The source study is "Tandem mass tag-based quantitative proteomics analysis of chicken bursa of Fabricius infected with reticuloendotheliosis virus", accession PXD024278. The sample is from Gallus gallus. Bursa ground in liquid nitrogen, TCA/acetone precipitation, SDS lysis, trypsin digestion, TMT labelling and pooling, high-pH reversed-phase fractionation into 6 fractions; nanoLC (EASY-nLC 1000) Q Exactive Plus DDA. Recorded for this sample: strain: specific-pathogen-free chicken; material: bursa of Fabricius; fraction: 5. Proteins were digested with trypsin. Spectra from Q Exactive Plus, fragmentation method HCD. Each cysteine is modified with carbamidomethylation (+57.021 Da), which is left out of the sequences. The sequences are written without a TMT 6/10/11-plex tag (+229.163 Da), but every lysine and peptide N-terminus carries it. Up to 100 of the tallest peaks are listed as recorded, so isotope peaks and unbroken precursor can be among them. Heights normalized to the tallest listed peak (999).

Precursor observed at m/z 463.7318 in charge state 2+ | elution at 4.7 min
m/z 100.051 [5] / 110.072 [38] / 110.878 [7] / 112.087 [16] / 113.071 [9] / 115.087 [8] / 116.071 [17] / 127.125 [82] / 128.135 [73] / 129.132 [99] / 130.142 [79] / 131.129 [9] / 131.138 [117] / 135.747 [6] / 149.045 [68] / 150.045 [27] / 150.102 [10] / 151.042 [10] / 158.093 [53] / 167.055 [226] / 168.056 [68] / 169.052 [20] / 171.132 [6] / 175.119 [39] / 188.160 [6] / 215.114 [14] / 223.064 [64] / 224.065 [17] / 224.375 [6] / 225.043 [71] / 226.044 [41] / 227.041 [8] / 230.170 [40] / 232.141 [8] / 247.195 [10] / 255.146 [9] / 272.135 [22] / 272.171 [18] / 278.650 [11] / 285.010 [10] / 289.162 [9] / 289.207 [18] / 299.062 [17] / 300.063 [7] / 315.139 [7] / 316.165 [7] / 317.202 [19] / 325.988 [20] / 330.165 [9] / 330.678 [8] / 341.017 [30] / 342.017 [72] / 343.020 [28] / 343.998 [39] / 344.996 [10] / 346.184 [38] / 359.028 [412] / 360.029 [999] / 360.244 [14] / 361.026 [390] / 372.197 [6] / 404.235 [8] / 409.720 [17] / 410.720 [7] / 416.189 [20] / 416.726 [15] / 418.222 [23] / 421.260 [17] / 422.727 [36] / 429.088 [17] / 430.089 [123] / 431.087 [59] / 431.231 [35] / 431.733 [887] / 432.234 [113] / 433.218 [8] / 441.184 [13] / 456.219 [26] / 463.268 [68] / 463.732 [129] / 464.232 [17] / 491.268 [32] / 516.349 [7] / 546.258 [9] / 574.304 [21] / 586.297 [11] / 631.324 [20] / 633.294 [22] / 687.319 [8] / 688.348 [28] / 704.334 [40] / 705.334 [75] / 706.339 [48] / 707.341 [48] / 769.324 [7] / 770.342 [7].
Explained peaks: 175.119 y1 +R, 232.141 y2 +G, 289.162 y3 +G, 317.202 b1 +S, 404.235 b2 +S, 491.268 b3 +S, 158.093 y1-NH3, 215.114 y2-NH3, 272.135 y3-NH3, 372.197 y4-CH4SO, 574.304 b4-CH4SO, 631.324 b5-CH4SO, 688.348 b6-CH4SO, 289.207 a1, 431.733 parent-CH4SO^2, 463.732 parent^2, 112.087 imm R-NH3, 230.170 tag ion, 127.125 reporter, 128.135 reporter, 129.132 reporter, 130.142 reporter, 131.138 reporter, 432.234 parent-CH4SO^2 isotope, 464.232 parent^2 isotope
Candidate: SSSM[Oxidation]GGR (90%)
Formula: C32[13C]4H64N11[15N]O14S; Calculated mass: 925.4490 Da; Backbone bonds with an ion: 6 of 6; Residues the ladder does not order: none